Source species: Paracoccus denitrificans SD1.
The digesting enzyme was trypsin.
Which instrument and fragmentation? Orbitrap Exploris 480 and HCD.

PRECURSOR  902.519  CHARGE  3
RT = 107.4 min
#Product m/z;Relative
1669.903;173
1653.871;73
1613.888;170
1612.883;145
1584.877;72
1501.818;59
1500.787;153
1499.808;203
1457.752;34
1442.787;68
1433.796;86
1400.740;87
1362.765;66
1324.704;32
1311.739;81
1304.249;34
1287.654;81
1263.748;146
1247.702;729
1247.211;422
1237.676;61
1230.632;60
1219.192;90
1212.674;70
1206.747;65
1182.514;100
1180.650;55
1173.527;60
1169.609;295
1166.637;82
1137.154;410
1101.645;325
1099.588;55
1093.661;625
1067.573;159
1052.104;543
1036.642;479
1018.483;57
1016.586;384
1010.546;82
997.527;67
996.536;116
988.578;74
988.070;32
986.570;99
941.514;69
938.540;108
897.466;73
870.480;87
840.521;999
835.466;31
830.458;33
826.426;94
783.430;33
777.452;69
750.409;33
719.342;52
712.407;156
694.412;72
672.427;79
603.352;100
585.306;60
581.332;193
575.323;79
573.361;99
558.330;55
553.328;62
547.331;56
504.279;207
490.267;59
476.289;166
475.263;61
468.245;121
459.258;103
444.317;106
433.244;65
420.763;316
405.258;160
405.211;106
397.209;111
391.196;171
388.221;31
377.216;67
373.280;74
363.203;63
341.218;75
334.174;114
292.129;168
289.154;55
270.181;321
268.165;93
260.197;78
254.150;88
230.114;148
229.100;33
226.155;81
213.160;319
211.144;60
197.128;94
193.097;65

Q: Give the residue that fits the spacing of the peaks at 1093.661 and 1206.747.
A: Taking the difference yields 113.086, in agreement with leucine or isoleucine (L/I), residue mass 113.084.

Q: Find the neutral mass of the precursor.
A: The expression (m/z − 1.00728) × 3 evaluates to 2704.535 Da.

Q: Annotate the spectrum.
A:
| m/z | ion |
|---|---|
| 260.20 | y2+ +LK |
| 373.28 | y3+ +L |
| 444.32 | y4+ +A |
| 573.36 | y5+ +E |
| 672.43 | y6+ +V |
| 840.52 | y8+ +PA |
| 420.76 | y8++ |
| 1036.64 | y10+ +PV |
| 1093.66 | y11+ +G |
| 547.33 | y11++ |
| 1206.75 | y12+ +I |
| 1263.75 | y13+ +G |
| 938.54 | y18++ |
| 988.07 | y19++ +V |
| 1016.59 | y20++ +G |
| 1052.10 | y21++ +A |
| 1101.65 | y22++ +V |
| 1137.15 | y23++ +A |
| 1247.21 | y25++ +GY |
| 213.16 | b2+ +VL |
| 270.18 | b3+ +G |
| 433.24 | b4+ +Y |
| 504.28 | b5+ +A |
| 603.35 | b6+ +V |
| 986.57 | b10+ |
| 1212.67 | b12+ +PE |
| 1311.74 | b13+ +V |
| 1442.79 | b14+ +M |
| 1499.81 | b15+ +G |
| 750.41 | b15++ |
| 1612.88 | b16+ +I |
| 1669.90 | b17+ +G |
| 835.47 | b17++ |
| 476.29 | a5+ |
| 197.13 | int PV |
| 254.15 | int GPV |
| 268.17 | int IGP |
| 292.13 | int GYA |
| 334.17 | int LGY |
| 391.20 | int GYAV |
| 397.21 | int PAVE |
| 405.21 | int LGYA |
| 468.25 | int PAVEA |
| 581.33 | int PAVEAL |
| 988.58 | y19++ 13C |
| 1247.70 | y25++ 13C |
| 1613.89 | b16+ 13C |

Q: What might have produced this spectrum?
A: VLGYAVAGVRPEVMGIGPVPAVEALLK (firm)